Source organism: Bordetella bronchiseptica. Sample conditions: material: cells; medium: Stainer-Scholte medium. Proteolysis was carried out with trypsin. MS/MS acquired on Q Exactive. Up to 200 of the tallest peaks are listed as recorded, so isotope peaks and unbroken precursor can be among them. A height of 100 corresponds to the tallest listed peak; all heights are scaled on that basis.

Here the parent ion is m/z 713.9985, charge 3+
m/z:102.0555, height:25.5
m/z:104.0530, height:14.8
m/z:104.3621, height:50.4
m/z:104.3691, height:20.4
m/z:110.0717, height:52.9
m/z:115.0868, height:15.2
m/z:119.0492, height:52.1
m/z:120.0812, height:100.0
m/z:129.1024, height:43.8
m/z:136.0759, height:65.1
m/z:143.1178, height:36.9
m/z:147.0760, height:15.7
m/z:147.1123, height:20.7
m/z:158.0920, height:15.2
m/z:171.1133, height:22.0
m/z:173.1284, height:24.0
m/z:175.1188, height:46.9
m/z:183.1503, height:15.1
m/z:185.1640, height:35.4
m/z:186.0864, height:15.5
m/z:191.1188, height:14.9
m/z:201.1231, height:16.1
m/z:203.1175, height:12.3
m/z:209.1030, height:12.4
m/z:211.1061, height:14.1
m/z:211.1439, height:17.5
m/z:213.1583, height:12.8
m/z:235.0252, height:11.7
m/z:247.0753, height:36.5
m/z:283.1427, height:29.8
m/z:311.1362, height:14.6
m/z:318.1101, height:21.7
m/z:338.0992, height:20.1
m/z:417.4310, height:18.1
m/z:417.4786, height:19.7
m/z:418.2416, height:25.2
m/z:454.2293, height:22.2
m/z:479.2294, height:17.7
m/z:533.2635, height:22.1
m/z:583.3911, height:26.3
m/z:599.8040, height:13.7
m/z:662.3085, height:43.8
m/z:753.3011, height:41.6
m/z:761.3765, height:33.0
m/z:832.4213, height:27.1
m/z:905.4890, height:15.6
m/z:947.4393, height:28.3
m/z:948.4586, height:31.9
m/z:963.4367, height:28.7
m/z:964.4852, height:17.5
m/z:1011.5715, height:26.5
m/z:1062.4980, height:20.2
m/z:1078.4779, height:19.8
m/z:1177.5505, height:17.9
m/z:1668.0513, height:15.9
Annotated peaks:
* 110.0717 = imm H
* 175.1188 = y(1)+
* 662.3085 = y(6)+
* 753.3011 = b(7)+
* 761.3765 = y(7)+
* 963.4367 = b(9)+
* 947.4393 = y(9)+
* 832.4213 = y(8)+
* 102.0555 = imm E
* 418.2416 = y(4)+
* 533.2635 = y(5)+
* 318.1101 = internal MDA
* 1062.4980 = b(10)+
* 1078.4779 = y(10)+
* 1177.5505 = y(11)+
* 158.0920 = y(1)-NH3+
* 104.0530 = imm M
* 209.1030 = b(2)+
Proposed peptide: AHPTDC[Carbamidomethyl]APLVMDAVEDAATR - confident, 99%
Elemental formula: C88H142N26O32S2 | Intensity explained: 34% | Protein match: N-carbamoyl-L-amino-acid hydrolase (L490_2236, A0ABR4RG51) | Organism: Bordetella bronchiseptica | Precursor neutral mass: 2138.974 Da | Order taken from the database: A1-H2, P3-A7, P8-L9, A17-T19